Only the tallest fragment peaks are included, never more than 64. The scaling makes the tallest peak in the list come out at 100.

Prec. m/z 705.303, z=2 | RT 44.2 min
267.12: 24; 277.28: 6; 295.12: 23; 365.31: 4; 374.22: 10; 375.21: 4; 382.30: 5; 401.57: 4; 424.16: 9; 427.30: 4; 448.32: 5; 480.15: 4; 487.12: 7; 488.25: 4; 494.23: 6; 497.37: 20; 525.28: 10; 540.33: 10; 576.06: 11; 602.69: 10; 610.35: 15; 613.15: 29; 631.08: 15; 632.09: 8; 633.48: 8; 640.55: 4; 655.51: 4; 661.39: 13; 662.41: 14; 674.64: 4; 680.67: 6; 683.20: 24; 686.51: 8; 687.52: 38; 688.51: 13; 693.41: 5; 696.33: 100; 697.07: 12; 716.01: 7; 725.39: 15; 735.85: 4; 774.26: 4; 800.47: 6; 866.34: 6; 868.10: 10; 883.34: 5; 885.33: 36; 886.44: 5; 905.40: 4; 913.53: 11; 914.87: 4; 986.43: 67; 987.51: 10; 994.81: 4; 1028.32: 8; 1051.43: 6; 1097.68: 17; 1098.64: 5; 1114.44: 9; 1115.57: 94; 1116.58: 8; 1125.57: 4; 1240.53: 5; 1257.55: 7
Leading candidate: FFETC[Carbamidomethyl]DLDNDK[Label:13C(6)] [0.99]
Modifications: carbamidomethylation on C5 and a heavy SILAC label on K11
Elemental formula: C54[13C]6H86N14O23S
Backbone bonds with an ion: 8 of 10
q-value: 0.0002
Measured neutral mass: 1408.591 Da
Assigned peaks:
a2	267.12
b2-H2O	277.28
b2	295.12
y3-NH3	365.31
y3	382.30
b3	424.16
y4-NH3	480.15
y4	497.37
b4	525.28
y5	610.35
precursor-H2O²⁺	696.33
y6	725.39
b6	800.47
y7	885.33
y7 M+1	886.44
b7	913.53
y8	986.43
y8 M+1	987.51
b8	1028.32
a9	1114.44
y9	1115.57
y9 M+1	1116.58
b9-NH3	1125.57
b10-NH3	1240.53
b10	1257.55

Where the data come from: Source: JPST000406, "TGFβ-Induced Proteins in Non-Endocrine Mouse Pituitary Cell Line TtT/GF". The sample was sourced from Mus musculus. Sample details: strain: TtT/GF; material: cultured cells; silac mix: vehicle (light) and TGFβ (heavy); fraction: fraction 1. Peptides were produced with trypsin as the protease. The spectra were recorded on LTQ Orbitrap. Low-resolution MS/MS; allow 0.5 m/z on fragment masses.